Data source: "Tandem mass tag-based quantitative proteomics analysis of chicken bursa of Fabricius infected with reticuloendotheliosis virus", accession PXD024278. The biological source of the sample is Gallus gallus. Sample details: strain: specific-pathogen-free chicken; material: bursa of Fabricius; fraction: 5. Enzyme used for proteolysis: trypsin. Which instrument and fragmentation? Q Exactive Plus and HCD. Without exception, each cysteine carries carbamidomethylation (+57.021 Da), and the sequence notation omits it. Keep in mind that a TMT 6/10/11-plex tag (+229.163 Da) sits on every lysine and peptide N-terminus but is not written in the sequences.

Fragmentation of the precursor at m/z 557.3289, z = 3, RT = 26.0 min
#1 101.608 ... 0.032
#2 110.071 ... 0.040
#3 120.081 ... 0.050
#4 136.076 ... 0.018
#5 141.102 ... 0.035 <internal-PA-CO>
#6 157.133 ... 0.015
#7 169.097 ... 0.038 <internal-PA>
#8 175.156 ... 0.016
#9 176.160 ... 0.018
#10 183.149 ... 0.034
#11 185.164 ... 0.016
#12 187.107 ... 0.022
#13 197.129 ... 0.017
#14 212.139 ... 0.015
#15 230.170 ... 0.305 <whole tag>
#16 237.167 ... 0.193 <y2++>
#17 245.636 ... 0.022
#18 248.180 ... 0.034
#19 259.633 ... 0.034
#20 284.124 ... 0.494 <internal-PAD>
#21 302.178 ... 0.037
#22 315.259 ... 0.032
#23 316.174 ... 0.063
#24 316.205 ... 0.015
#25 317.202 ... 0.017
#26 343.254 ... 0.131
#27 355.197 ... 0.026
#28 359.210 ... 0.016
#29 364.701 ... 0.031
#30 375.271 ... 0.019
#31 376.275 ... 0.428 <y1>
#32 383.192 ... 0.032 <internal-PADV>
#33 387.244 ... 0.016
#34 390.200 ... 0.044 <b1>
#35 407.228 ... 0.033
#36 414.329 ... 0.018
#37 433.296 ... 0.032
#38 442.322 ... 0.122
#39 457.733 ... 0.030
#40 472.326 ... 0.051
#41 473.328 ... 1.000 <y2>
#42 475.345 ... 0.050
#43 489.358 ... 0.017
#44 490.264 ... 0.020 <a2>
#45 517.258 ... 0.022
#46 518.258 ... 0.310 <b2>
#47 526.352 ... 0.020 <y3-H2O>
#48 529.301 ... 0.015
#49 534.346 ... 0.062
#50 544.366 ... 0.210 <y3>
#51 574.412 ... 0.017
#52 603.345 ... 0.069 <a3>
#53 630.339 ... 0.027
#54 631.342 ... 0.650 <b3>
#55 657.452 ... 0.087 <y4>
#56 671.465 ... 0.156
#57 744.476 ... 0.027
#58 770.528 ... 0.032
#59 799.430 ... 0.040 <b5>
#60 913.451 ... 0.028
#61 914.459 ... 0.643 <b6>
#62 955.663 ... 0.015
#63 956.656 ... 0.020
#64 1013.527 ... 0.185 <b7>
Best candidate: CQLPADVLAPK - very strong
Mods: only the fixed ones
Formula: C69[13C]8H130N16[15N]2O20S
Theoretical neutral mass: 1668.9639 Da
Precursor error: +0.6 ppm
Bond coverage: 9 of 10
Source protein: Marker of proliferation Ki-67 (MKI67, A0A8V0XI12)
Protein positions: 2476-2486
Neutral mass: 1668.965 Da
Order not fixed by the main ion series: P4-A5